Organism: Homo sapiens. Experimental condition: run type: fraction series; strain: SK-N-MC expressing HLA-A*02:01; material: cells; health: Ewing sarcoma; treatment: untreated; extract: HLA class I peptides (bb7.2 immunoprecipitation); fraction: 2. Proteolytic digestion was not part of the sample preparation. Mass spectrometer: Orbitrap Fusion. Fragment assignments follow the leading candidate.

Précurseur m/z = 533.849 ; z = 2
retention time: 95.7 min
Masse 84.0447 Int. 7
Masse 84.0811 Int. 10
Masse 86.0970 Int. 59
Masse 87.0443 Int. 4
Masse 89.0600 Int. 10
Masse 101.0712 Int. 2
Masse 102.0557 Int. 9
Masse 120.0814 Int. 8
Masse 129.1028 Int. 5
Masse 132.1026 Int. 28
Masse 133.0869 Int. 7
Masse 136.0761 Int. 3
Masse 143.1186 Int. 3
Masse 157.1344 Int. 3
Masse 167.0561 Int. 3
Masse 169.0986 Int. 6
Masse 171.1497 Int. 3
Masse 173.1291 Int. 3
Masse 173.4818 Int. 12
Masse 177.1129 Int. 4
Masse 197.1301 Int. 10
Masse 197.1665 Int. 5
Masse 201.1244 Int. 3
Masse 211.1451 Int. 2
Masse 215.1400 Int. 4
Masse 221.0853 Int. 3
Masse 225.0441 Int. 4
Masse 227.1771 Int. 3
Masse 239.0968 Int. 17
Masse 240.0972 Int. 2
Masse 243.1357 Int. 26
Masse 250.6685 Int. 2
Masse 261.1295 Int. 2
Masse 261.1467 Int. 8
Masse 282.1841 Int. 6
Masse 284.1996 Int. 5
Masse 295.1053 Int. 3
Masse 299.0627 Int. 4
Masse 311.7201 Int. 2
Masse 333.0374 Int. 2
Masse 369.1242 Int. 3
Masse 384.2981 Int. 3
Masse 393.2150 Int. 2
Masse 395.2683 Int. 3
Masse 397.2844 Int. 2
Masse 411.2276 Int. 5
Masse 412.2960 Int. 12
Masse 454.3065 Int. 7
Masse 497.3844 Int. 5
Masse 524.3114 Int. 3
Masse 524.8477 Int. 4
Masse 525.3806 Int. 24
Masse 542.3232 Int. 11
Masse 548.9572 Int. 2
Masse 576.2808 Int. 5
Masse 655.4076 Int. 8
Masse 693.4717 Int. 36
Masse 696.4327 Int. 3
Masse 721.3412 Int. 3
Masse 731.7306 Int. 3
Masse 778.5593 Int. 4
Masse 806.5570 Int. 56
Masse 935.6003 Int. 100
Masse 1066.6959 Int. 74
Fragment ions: 84.0447 is Imm-E-H2O | 84.0811 is Imm-K-NH3 | 86.0970 is Imm-L/I | 102.0557 is Imm-E | 132.1026 is y1 | 169.0986 is int(PA) | 211.1451 is int(LP) | 227.1771 is int(IL) | 243.1357 is y2-H2O | 261.1467 is y2 | 282.1841 is b3-NH3 | 284.1996 is int(LGI) | 311.7201 is b6 2+ | 384.2981 is a4 | 395.2683 is b4-NH3 | 397.2844 is int(LGIL) | 411.2276 is int(PALE) | 412.2960 is b4 | 497.3844 is a5 | 524.3114 is y5-H2O | 524.8477 is p-H2O 2+ | 525.3806 is b5 | 542.3232 is y5 | 655.4076 is y6 | 693.4717 is b7 | 778.5593 is a8 | 806.5570 is b8 | 935.6003 is b9 | 1066.6959 is p
Putative peptide: KLGILPALEI
Posterior probability: 99%
Modifications: none | Calculated mass: 1065.6798 Da | Explained intensity: 76% | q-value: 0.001 | Organism: Homo sapiens | Neutral mass: 1065.683 Da | Residues the ladder does not order: K1-I4